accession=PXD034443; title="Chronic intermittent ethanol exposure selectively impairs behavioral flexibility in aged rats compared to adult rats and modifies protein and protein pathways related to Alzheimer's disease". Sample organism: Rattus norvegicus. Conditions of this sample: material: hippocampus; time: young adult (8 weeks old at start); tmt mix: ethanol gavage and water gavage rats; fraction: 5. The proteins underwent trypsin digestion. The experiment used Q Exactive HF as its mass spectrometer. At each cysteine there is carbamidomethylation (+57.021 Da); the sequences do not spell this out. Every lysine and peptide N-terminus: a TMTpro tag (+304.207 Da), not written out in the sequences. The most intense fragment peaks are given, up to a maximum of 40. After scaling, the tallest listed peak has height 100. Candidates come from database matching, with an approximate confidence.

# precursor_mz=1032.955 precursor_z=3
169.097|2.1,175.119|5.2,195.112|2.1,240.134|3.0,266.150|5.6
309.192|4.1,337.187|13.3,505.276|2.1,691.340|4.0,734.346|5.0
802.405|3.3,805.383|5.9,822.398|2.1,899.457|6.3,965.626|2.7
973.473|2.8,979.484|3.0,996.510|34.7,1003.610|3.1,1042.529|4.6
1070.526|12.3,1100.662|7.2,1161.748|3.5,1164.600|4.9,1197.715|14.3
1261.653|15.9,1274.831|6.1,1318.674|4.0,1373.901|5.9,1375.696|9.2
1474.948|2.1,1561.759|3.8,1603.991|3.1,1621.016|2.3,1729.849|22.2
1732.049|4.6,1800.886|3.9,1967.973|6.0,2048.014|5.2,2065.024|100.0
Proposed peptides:
  KVEPVLVTEQPAPPPEAAALK 0.90
Modified residues: only the fixed ones
Formula: C124[13C]21H241N27[15N]6O39
Calculated monoisotopic mass: 3095.8416 Da
Explained intensity: 15%
Bond coverage: 10 of 20
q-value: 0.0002
Protein: Kinectin 1 (Ktn1, A0A8I6A4W2)
Interpreted peaks:
ion	m/z
y(9)	1197.715
y(8)	1100.662
b(6)	1274.831
b(7)	1373.901
b(10)	1732.049
b(5)	1161.748
b(9)	1603.991
y(7)	1003.610
b(3)	965.626
b(8)	1474.948